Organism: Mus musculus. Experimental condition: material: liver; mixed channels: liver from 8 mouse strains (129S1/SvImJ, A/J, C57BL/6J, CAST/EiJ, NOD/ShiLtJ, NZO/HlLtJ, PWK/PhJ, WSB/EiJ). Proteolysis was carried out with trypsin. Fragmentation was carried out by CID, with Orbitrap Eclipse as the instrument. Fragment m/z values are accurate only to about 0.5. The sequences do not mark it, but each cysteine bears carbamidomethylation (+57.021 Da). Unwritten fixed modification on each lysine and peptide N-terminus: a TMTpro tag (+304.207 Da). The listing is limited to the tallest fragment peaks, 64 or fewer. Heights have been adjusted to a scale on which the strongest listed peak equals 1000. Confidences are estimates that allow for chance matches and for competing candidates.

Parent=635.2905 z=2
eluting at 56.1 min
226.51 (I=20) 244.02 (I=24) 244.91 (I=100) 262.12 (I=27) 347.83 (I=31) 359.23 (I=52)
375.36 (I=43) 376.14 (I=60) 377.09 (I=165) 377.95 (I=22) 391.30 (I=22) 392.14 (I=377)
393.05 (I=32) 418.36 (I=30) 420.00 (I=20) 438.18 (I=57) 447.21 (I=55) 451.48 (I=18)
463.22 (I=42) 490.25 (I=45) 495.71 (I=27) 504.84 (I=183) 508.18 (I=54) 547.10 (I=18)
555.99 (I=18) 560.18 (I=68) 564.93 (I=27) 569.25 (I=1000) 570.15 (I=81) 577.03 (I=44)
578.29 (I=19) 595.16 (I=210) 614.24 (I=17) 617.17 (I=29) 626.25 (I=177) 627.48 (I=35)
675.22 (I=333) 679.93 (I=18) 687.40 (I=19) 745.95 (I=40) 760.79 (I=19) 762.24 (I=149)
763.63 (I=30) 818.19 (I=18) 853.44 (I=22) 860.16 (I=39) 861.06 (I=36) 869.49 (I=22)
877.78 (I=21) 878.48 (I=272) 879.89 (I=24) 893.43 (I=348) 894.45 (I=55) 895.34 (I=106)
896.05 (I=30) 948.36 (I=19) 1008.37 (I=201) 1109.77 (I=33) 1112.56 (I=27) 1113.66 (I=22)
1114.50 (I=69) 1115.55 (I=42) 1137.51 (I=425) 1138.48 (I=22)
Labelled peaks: 244.02 y_2-H2O | 244.91 y_2-NH3 | 262.12 y_2 | 359.23 y_3-H2O | 377.09 y_3 | 377.95 y_3 isotope | 392.14 b_1 | 393.05 b_1 isotope | 490.25 y_4-H2O | 508.18 y_4 | 577.03 y_5-H2O | 595.16 y_5 | 626.25 p-H2O++ | 675.22 b_3 | 762.24 b_4 | 860.16 y_7-H2O | 878.48 y_7 | 893.43 b_5 | 894.45 b_5 isotope | 1008.37 b_6 | 1137.51 b_7 | 1138.48 b_7 isotope
Peptide call: SPWSMDEN (firm)
Mods: only the fixed ones
Elemental formula: C48[13C]7H81N11[15N]2O19S
Precursor mass error: -0.3 ppm
Bonds covered: 6 of 7
From protein: Argininosuccinate synthase (Ass1, P16460)
Precursor neutral mass: 1268.566 Da
Specificity: one end was not made by the enzyme
Order not fixed by the main ion series: P2-W3